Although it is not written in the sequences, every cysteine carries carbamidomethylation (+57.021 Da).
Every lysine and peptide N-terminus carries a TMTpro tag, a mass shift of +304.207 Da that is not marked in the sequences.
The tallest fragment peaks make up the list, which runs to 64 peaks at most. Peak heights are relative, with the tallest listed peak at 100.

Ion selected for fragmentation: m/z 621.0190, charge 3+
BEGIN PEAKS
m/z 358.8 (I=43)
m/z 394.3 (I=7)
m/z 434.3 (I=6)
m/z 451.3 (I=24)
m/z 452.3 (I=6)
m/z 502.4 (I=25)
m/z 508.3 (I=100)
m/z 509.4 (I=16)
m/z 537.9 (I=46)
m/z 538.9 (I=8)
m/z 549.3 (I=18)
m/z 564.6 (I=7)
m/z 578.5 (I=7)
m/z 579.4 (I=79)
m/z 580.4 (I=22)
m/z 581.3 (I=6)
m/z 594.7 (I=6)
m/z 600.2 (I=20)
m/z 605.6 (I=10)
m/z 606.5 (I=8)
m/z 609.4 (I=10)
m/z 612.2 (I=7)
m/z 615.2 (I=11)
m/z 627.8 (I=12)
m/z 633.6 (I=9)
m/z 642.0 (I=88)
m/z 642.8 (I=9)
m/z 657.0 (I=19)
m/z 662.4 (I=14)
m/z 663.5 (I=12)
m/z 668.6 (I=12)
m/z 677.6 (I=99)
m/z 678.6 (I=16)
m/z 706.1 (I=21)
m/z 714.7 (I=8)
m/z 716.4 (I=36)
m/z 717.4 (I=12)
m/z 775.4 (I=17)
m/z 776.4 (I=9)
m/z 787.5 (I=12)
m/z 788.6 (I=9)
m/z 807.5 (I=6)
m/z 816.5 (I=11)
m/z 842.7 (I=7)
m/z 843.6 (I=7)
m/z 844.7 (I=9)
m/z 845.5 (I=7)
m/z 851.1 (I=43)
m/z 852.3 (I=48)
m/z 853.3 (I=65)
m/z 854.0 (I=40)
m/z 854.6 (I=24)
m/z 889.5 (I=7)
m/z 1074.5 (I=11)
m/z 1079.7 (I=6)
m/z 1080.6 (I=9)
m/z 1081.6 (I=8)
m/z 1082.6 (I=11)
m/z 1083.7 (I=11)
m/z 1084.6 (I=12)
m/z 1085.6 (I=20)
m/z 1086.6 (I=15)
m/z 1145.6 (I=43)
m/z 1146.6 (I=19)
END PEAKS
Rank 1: EDLLNNAAHAGK (0.99)
Error: +0.1 ppm
Explained intensity: 62%
Cleavages seen: 11 of 11
Organism: Homo sapiens
Neutral mass: 1860.035 Da
Order not fixed by the main ion series: none
Peak labels:
- y4++, 358.8
- y5++, 394.3
- b1, 434.3
- y1, 451.3
- y1 13C, 452.3
- b6++, 502.4
- y2, 508.3
- y2 13C, 509.4
- b7++, 537.9
- b2, 549.3
- y3, 579.4
- y3 13C, 580.4
- y9++, 600.2
- p-H2O+++, 615.2
- b9++, 642.0
- y10++, 657.0
- b3, 662.4
- b10++, 677.6
- b11++, 706.1
- y11++, 714.7
- y4, 716.4
- y4 13C, 717.4
- b4, 775.4
- b4 13C, 776.4
- y5, 787.5
- b5, 889.5
- b7, 1074.5
- b8, 1145.6
- b8 13C, 1146.6

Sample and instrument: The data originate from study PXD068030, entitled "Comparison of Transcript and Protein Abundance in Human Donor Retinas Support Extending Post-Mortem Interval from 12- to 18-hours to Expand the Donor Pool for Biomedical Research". Organism(s): Homo sapiens. Recorded for this sample: material: retina (macular punch inferior to fovea); mixed in multiplex: post-mortem interval 12 h and 18 h, 7 donors; fraction: high pH fraction 24% acetonitrile. Protein digestion was performed with trypsin. Acquisition details: instrument Orbitrap Eclipse, fragmentation CID. The fragment scans are low resolution (about ±0.5 m/z).